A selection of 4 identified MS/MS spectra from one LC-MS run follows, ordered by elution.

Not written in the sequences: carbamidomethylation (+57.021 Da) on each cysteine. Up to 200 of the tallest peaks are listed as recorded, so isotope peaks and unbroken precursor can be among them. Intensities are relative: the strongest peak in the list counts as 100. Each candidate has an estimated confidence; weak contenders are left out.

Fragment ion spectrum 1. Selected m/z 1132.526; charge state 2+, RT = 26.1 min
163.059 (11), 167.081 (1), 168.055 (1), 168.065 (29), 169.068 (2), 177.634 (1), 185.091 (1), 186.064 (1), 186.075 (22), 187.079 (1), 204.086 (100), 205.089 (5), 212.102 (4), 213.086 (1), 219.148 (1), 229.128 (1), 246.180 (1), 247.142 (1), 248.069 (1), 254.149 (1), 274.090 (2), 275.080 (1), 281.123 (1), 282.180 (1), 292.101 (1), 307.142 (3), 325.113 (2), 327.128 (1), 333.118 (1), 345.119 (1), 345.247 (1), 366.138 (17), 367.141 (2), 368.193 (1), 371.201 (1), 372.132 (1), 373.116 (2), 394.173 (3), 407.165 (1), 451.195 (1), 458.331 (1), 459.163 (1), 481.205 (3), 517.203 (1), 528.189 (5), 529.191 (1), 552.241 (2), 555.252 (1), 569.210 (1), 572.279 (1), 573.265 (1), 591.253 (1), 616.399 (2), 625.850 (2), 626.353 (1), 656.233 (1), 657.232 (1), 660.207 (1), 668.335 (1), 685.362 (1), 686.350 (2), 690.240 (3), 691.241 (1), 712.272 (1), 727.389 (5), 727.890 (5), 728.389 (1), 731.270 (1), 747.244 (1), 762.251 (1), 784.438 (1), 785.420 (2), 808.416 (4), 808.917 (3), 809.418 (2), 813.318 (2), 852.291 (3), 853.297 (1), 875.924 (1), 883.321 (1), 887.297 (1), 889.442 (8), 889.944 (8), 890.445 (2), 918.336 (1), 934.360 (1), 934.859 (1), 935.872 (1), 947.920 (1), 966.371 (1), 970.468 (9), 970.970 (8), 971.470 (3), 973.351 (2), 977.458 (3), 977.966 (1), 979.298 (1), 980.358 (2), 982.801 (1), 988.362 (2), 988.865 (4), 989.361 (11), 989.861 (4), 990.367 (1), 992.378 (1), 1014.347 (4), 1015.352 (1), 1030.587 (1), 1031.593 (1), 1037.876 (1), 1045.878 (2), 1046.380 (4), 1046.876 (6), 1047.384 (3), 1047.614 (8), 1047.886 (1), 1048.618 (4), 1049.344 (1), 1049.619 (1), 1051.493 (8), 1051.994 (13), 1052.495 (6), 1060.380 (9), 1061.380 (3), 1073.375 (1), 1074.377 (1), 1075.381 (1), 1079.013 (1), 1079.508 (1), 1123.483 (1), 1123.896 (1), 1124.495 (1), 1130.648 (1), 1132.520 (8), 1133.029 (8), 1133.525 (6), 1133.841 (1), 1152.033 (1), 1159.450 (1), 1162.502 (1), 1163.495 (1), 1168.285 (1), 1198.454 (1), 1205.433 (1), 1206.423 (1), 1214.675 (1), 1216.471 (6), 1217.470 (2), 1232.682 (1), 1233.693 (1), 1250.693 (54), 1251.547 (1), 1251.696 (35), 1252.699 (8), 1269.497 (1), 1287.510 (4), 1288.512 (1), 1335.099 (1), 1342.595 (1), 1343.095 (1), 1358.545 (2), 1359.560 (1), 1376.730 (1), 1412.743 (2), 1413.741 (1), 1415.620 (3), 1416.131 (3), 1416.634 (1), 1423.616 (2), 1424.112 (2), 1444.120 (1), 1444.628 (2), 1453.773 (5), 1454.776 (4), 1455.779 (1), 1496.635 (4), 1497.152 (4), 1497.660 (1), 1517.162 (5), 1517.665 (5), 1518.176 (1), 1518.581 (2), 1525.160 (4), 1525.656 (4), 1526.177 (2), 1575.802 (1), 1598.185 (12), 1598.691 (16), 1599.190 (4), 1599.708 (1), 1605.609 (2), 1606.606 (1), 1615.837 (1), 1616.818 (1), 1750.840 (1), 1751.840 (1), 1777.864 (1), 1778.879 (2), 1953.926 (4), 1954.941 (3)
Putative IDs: {"VFAN(+1216.42)GTLVVK": "highly likely"}
What each peak is:
  246.180 y2+
  458.331 y4+
  616.399 y6+
  247.142 b2+
  573.265 b6-NH3+
  686.350 b7-NH3+
  785.420 b8-NH3+
  219.148 a2+
  168.065 HexNAc-2H2O
  186.075 HexNAc-H2O
  204.086 HexNAc
  366.138 HexHexNAc
  528.189 Hex2HexNAc
  625.850 Y1++
  727.389 Y2++
  808.416 Y3++
  889.442 Y4++
  970.468 Y5++
  1047.614 Y0+
  1250.693 Y1+
  1453.773 Y2+
  1777.864 Y4+
  1132.520 p++
  169.068 HexNAc-2H2O M+1
  187.079 HexNAc-H2O M+1
  205.089 HexNAc M+1
  367.141 HexHexNAc M+1
  529.191 Hex2HexNAc M+1
  626.353 Y1++ M+1
  727.890 Y2++ M+1
  728.389 Y2++ M+2
  808.917 Y3++ M+1
  809.418 Y3++ M+2
  889.944 Y4++ M+1
  890.445 Y4++ M+2
  970.970 Y5++ M+1
  971.470 Y5++ M+2
  1048.618 Y0+ M+1
  1049.619 Y0+ M+2
  1133.029 p++ M+1
  1133.525 p++ M+2
  1251.696 Y1+ M+1
  1252.699 Y1+ M+2
  1454.776 Y2+ M+1
  1455.779 Y2+ M+2
  1778.879 Y4+ M+1

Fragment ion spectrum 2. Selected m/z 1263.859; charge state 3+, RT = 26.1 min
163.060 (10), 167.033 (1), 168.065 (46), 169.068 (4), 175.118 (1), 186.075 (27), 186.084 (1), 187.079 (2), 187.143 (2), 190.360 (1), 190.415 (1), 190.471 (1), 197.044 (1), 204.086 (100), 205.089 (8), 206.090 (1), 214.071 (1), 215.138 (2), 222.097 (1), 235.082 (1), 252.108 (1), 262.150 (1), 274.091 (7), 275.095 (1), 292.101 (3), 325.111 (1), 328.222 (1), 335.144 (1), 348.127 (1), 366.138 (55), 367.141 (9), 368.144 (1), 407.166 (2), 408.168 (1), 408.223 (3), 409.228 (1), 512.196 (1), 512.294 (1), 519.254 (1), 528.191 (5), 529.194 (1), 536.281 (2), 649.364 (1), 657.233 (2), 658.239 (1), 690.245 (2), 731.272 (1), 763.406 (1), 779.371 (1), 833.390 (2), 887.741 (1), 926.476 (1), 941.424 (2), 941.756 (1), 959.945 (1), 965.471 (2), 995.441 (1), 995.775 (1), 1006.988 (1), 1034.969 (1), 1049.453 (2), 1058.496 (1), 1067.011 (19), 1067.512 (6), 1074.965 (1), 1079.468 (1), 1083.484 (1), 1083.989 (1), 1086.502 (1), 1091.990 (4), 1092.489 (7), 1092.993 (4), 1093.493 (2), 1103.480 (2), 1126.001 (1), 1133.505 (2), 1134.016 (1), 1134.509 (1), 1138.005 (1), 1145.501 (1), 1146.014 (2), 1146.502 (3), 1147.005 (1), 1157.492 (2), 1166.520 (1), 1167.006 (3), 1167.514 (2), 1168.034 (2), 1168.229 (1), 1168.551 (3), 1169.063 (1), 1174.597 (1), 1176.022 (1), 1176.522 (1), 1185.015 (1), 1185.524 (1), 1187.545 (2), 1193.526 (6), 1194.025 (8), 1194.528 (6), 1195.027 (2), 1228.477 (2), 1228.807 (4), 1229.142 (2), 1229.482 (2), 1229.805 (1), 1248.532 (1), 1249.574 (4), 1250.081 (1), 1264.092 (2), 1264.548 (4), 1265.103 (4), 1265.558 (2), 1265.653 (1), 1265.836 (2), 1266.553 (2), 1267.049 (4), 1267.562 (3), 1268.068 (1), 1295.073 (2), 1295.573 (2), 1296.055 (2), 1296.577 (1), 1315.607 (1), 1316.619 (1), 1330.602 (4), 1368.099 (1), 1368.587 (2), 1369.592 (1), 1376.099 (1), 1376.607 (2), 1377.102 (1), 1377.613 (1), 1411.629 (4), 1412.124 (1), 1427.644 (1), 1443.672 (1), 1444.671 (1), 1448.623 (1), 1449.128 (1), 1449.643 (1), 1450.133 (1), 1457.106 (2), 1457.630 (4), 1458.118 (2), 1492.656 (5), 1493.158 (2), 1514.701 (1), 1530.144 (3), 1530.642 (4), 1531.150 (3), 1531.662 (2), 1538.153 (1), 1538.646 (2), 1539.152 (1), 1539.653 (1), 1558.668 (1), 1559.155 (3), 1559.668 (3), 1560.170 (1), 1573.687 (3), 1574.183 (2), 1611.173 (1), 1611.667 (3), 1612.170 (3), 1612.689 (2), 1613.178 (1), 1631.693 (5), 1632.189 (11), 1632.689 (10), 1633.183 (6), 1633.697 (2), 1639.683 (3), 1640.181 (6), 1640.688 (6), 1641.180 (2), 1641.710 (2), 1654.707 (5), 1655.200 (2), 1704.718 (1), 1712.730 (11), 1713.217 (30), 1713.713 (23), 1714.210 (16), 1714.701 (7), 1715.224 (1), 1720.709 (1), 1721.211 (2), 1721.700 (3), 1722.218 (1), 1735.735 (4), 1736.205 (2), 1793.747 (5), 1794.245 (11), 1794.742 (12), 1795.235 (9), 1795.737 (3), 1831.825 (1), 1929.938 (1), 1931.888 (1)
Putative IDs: {"NHTCNLQQTCYNLQGGFK plus an N-glycan near 1607 Da; its composition is open": "highly likely"}
What each peak is:
  408.223 y4+
  536.281 y5+
  926.476 y8+
  1086.502 y9+
  1187.545 y10+
  1315.607 y11+
  252.108 b2+
  519.254 y5-NH3+
  235.082 b2-NH3+
  168.065 HexNAc-2H2O
  186.075 HexNAc-H2O
  204.086 HexNAc
  366.138 HexHexNAc
  512.196 HexHexNAcFuc
  528.191 Hex2HexNAc
  1091.990 Y0++
  1193.526 Y1++
  1266.553 Y1+Fuc++
  1295.073 Y2++
  1368.099 Y2+Fuc++
  1457.106 Y4++
  169.068 HexNAc-2H2O M+1
  187.079 HexNAc-H2O M+1
  205.089 HexNAc M+1
  206.090 HexNAc M+2
  367.141 HexHexNAc M+1
  368.144 HexHexNAc M+2
  409.228 y4+ M+1
  529.194 Hex2HexNAc M+1
  1092.489 Y0++ M+1
  1092.993 Y0++ M+2
  1093.493 Y0++ M+3
  1194.025 Y1++ M+1
  1194.528 Y1++ M+2
  1195.027 Y1++ M+3
  1267.049 Y1+Fuc++ M+1
  1295.573 Y2++ M+1
  1316.619 y11+ M+1

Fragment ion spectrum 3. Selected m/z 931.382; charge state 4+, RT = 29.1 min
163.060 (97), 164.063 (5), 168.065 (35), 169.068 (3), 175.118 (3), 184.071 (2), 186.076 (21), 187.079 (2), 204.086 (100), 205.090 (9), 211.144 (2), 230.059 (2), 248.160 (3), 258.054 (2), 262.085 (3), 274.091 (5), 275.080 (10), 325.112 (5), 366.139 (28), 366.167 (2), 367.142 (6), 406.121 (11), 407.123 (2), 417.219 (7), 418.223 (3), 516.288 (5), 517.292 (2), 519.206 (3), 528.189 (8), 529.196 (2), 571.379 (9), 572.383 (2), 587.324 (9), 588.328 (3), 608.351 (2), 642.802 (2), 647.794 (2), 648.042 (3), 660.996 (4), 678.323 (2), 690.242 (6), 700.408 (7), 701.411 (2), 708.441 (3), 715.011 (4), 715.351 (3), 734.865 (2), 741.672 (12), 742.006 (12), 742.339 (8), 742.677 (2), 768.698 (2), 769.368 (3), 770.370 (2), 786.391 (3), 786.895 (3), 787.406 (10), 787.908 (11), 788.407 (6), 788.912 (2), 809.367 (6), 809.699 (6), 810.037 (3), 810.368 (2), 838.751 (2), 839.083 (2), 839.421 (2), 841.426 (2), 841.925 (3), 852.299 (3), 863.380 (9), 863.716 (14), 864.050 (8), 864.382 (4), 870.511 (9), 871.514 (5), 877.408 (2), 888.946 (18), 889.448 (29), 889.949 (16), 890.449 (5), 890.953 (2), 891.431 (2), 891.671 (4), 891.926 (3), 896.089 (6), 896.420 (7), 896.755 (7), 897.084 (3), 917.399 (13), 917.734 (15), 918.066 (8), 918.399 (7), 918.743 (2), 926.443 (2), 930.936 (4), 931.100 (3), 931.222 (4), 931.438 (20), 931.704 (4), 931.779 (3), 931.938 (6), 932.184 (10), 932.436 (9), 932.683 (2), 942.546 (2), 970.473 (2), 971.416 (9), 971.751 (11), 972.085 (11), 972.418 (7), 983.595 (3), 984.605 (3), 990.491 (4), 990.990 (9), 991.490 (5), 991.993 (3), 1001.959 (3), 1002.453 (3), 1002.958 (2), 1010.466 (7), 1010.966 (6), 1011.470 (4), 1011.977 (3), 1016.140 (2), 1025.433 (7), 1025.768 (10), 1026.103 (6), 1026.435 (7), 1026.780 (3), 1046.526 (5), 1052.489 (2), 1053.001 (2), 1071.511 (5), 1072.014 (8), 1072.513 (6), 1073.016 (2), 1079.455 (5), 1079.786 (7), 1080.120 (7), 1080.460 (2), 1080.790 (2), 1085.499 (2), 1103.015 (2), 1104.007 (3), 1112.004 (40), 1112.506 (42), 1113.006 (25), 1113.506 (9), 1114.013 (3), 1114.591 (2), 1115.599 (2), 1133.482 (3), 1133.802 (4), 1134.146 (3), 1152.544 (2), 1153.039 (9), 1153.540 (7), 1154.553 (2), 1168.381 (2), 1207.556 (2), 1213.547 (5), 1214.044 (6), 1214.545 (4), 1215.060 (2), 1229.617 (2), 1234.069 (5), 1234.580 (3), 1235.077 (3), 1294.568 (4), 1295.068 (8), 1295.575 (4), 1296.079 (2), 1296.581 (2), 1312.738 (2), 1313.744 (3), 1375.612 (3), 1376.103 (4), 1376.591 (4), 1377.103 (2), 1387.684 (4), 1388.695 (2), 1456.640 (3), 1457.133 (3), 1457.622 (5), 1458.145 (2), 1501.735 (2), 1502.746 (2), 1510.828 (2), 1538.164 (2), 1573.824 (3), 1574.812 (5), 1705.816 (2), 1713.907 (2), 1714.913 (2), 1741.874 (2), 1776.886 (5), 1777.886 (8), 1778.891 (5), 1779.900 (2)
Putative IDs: {"CNMIN(+1702.58)GTDGDSFHPLITK": "highly likely"}
What each peak is:
  248.160 y2+
  571.379 y5+
  708.441 y6+
  942.546 y8+
  1114.591 y10+
  1229.617 y11+
  1387.684 y13+
  275.080 b2+
  406.121 b3+
  519.206 b4+
  258.054 b2-NH3+
  168.065 HexNAc-2H2O
  186.076 HexNAc-H2O
  204.086 HexNAc
  366.139 HexHexNAc
  528.189 Hex2HexNAc
  647.794 Y3++++
  741.672 Y1+++
  809.367 Y2+++
  863.380 Y3+++
  917.399 Y4+++
  971.416 Y5+++
  1010.466 Y0++
  1112.004 Y1++
  1213.547 Y2++
  1294.568 Y3++
  1375.612 Y4++
  1456.640 Y5++
  211.144 int PL
  169.068 HexNAc-2H2O M+1
  187.079 HexNAc-H2O M+1
  205.090 HexNAc M+1
  367.142 HexHexNAc M+1
  407.123 b3+ M+1
  529.196 Hex2HexNAc M+1
  572.383 y5+ M+1
  648.042 Y3++++ M+1
  742.006 Y1+++ M+1
  742.339 Y1+++ M+2
  742.677 Y1+++ M+3
  809.699 Y2+++ M+1
  810.037 Y2+++ M+2
  810.368 Y2+++ M+3
  863.716 Y3+++ M+1
  864.050 Y3+++ M+2
  864.382 Y3+++ M+3
  917.734 Y4+++ M+1
  918.066 Y4+++ M+2
  918.399 Y4+++ M+3
  971.751 Y5+++ M+1
  972.085 Y5+++ M+2
  972.418 Y5+++ M+3
  1010.966 Y0++ M+1
  1011.470 Y0++ M+2
  1011.977 Y0++ M+3
  1112.506 Y1++ M+1
  1113.006 Y1++ M+2
  1113.506 Y1++ M+3
  1115.599 y10+ M+1
  1214.044 Y2++ M+1
  1214.545 Y2++ M+2
  1295.068 Y3++ M+1
  1295.575 Y3++ M+2
  1296.079 Y3++ M+3
  1376.103 Y4++ M+1
  1388.695 y13+ M+1
  1457.133 Y5++ M+1
  1457.622 Y5++ M+2

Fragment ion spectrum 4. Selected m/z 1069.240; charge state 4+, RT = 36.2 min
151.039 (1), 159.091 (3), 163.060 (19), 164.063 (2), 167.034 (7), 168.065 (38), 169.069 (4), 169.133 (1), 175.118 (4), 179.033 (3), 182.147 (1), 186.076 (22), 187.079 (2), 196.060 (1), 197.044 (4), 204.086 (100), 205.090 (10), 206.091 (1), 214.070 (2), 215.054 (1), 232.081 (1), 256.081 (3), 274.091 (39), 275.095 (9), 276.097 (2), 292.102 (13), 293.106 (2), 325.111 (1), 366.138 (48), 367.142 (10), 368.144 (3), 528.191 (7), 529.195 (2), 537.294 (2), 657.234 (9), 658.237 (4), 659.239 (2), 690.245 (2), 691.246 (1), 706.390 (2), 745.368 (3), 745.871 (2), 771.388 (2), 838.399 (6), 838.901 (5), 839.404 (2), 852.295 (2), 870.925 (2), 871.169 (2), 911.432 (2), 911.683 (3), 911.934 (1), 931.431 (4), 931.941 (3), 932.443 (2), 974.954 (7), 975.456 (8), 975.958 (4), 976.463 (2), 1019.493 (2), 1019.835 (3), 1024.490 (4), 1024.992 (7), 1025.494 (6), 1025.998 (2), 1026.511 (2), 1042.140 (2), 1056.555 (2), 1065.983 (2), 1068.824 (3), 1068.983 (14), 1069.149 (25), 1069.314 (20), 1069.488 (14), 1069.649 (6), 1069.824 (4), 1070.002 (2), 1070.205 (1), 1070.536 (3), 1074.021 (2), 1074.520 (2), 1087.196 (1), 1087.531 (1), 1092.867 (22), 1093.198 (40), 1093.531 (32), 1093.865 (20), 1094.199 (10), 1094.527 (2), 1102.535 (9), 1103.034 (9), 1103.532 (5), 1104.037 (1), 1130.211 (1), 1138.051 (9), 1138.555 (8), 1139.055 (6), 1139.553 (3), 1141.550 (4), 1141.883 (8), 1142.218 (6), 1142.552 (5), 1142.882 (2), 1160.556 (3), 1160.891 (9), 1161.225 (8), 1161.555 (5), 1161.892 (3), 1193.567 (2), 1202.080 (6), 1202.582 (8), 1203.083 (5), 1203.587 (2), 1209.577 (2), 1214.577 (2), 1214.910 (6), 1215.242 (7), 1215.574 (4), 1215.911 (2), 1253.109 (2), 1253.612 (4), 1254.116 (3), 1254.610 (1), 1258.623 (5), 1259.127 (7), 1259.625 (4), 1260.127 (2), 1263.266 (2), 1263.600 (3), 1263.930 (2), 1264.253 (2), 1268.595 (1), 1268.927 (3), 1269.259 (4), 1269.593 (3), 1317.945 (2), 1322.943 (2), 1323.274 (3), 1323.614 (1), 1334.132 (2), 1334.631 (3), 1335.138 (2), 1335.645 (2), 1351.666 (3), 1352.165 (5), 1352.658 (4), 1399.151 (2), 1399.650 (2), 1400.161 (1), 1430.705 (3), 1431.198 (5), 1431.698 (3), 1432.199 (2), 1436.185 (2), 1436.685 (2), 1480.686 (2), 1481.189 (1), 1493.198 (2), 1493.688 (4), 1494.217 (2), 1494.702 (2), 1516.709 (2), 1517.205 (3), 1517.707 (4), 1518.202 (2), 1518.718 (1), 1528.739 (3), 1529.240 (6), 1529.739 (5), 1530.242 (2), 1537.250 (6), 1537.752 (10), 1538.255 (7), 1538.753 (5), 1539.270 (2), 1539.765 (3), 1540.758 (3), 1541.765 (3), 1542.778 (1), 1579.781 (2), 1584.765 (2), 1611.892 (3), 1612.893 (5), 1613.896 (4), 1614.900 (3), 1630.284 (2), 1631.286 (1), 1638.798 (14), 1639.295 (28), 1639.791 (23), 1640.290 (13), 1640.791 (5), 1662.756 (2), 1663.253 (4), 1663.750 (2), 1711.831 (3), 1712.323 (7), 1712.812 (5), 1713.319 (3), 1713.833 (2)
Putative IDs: {"VNGTWLQAGVVSWGEGCAQPNRPGIYTR carrying about 1200 Da of N-glycan of unsettled composition": "highly likely"}
What each peak is:
  175.118 y1+
  706.390 y6+
  537.294 y9++
  745.368 y13++
  838.399 y15++
  931.431 y16++
  974.954 y17++
  1024.490 y18++
  1074.021 y19++
  1102.535 y20++
  1138.051 y21++
  1202.080 y22++
  1258.623 y23++
  1351.666 y24++
  1430.705 y26++
  1584.765 b15+
  1056.555 y9-NH3+
  1193.567 y22-NH3++
  168.065 HexNAc-2H2O
  186.076 HexNAc-H2O
  204.086 HexNAc
  366.138 HexHexNAc
  528.191 Hex2HexNAc
  1092.867 Y1+++
  1141.550 Y1+Fuc+++
  1160.556 Y2+++
  1214.577 Y3+++
  1268.595 Y4+++
  1537.250 Y0++
  1638.798 Y1++
  1711.831 Y1+Fuc++
  159.091 immonium W
  169.069 HexNAc-2H2O M+1
  187.079 HexNAc-H2O M+1
  205.090 HexNAc M+1
  206.091 HexNAc M+2
  367.142 HexHexNAc M+1
  368.144 HexHexNAc M+2
  529.195 Hex2HexNAc M+1
  745.871 y13++ M+1
  838.901 y15++ M+1
  839.404 y15++ M+2
  931.941 y16++ M+1
  932.443 y16++ M+2
  975.456 y17++ M+1
  975.958 y17++ M+2
  976.463 y17++ M+3
  1024.992 y18++ M+1
  1025.494 y18++ M+2
  1025.998 y18++ M+3
  1074.520 y19++ M+1
  1093.198 Y1+++ M+1
  1093.531 Y1+++ M+2
  1093.865 Y1+++ M+3
  1103.034 y20++ M+1
  1103.532 y20++ M+2
  1104.037 y20++ M+3
  1138.555 y21++ M+1
  1139.055 y21++ M+2
  1139.553 y21++ M+3
  1141.883 Y1+Fuc+++ M+1
  1142.218 Y1+Fuc+++ M+2
  1142.552 Y1+Fuc+++ M+3
  1160.891 Y2+++ M+1
  1161.225 Y2+++ M+2
  1161.555 Y2+++ M+3
  1202.582 y22++ M+1
  1203.083 y22++ M+2
  1203.587 y22++ M+3
  1214.910 Y3+++ M+1
  1215.242 Y3+++ M+2
  1215.574 Y3+++ M+3
  1259.127 y23++ M+1
  1259.625 y23++ M+2
  1260.127 y23++ M+3
  1268.927 Y4+++ M+1
  1269.259 Y4+++ M+2
  1269.593 Y4+++ M+3
  1352.165 y24++ M+1
  1352.658 y24++ M+2
  1431.198 y26++ M+1
  1431.698 y26++ M+2
  1432.199 y26++ M+3
  1537.752 Y0++ M+1
  1538.255 Y0++ M+2
  1538.753 Y0++ M+3
  1639.295 Y1++ M+1
  1639.791 Y1++ M+2
  1640.290 Y1++ M+3
  1712.323 Y1+Fuc++ M+1
  1712.812 Y1+Fuc++ M+2
  1713.319 Y1+Fuc++ M+3

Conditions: Cleavage enzyme: trypsin. Fragmented by HCD.